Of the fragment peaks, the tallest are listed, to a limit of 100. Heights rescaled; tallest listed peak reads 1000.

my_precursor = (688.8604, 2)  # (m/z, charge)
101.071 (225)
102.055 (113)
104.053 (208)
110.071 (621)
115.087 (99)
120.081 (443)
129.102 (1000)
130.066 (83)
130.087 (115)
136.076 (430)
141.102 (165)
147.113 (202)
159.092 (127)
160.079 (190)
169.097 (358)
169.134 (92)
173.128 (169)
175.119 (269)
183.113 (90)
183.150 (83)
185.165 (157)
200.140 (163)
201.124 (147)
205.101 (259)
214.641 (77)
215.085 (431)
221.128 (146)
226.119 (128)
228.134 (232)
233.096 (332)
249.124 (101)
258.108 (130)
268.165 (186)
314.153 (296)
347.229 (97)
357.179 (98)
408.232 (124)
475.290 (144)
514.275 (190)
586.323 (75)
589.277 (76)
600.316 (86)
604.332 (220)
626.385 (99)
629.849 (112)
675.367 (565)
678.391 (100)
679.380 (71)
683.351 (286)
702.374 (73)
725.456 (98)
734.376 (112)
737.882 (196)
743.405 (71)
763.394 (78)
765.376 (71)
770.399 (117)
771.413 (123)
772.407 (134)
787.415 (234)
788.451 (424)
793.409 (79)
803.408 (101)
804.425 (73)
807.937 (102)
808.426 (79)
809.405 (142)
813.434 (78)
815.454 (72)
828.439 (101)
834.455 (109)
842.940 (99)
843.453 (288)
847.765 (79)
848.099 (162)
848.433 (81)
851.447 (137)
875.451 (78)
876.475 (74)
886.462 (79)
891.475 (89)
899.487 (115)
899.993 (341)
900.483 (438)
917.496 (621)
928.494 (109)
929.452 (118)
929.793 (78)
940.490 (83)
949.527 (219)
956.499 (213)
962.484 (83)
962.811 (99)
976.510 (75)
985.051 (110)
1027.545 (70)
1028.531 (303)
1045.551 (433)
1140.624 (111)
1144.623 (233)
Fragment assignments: 101.071 Q immonium, 102.055 E immonium, 104.053 M immonium, 129.102 y1-H2O, 130.087 y1-NH3, 147.113 y1, 205.101 a2, 215.085 b2-H2O, 233.096 b2, 314.153 b3-H2O, 347.229 y3, 357.179 int(VQE), 475.290 y4, 514.275 y9-H2O²⁺, 586.323 y5-H2O, 604.332 y5, 675.367 y6, 788.451 y7, 899.487 y8-H2O, 917.496 y8, 1027.545 y9-H2O, 1028.531 y9-NH3, 1045.551 y9, 1144.623 y10
Proposed peptide: MTVQEIAEQSLK
ID confidence: 0.99
Formula: C58H101N15O21S | Monoisotopic mass: 1375.7017 Da | Error: +3.3 ppm | Explained intensity: 38% | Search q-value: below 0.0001 | Neutral mass: 1375.706 Da | Residues whose order the peaks leave open: M1-T2, S10-L11

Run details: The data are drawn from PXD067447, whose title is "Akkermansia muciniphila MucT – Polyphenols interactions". Taxon: Akkermansia muciniphila ATCC BAA-835. Conditions of this sample: strain: MucT (ATCC BAA-835); material: cells; medium: basal medium; treatment: vehicle control; time: 21 h. The peptides come from proteins digested with trypsin. Instrument: Orbitrap Exploris 480; fragmentation: HCD.